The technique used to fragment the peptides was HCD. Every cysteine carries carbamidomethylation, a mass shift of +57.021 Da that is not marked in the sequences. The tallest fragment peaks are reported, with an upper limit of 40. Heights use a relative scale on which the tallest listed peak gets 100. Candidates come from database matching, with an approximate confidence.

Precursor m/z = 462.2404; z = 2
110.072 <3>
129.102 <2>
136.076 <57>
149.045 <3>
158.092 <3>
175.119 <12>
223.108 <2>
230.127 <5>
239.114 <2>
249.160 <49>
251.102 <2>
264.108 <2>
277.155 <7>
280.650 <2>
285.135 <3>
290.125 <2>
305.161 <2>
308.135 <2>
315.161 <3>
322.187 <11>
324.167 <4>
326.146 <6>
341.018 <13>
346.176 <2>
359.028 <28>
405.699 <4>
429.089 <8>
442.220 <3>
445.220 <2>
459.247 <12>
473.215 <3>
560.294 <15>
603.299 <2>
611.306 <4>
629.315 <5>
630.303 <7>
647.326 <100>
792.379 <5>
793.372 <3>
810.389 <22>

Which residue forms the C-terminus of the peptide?
Residue: arginine (R).

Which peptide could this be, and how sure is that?
LYSTHFR 99%

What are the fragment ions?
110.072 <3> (immonium H)
129.102 <2> (?)
136.076 <57> (immonium Y)
149.045 <3> (?)
158.092 <3> (y1-NH3+)
175.119 <12> (y1+)
223.108 <2> (int YS-CO)
230.127 <5> (?)
239.114 <2> (int TH)
249.160 <49> (a2+)
251.102 <2> (int YS)
264.108 <2> (?)
277.155 <7> (b2+)
280.650 <2> (y4++)
285.135 <3> (int HF)
290.125 <2> (?)
305.161 <2> (y2-NH3+)
308.135 <2> (int STH-H2O)
315.161 <3> (y5-H2O++)
322.187 <11> (y2+)
324.167 <4> (y5++)
326.146 <6> (int STH)
341.018 <13> (?)
346.176 <2> (b3-H2O+)
359.028 <28> (?)
405.699 <4> (y6++)
429.089 <8> (?)
442.220 <3> (y3-NH3+)
445.220 <2> (?)
459.247 <12> (y3+)
473.215 <3> (int STHF)
560.294 <15> (y4+)
603.299 <2> (?)
611.306 <4> (?)
629.315 <5> (y5-H2O+)
630.303 <7> (y5-NH3+)
647.326 <100> (y5+)
792.379 <5> (y6-H2O+)
793.372 <3> (?)
810.389 <22> (y6+)